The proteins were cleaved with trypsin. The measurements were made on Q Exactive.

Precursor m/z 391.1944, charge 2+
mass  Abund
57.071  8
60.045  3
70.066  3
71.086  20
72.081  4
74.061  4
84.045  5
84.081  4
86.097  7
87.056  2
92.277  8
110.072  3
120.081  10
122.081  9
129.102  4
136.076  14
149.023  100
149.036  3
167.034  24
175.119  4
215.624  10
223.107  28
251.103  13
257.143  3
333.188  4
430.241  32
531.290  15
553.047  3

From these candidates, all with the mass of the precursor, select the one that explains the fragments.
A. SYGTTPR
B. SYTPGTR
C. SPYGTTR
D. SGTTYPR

Pick B, SYTPGTR. Per candidate, the matched b and y ions number 3 for A, 6 for B, 1 for C and 1 for D.

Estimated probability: 0.99
Matched peaks: a(1) at 60.045 | imm P at 70.066 | imm T at 74.061 | imm Y at 136.076 | y(1) at 175.119 | y(4)(2+) at 215.624 | a(2) at 223.107 | b(2) at 251.103 | y(5)-18(2+) at 257.143 | y(3) at 333.188 | y(4) at 430.241 | y(5) at 531.290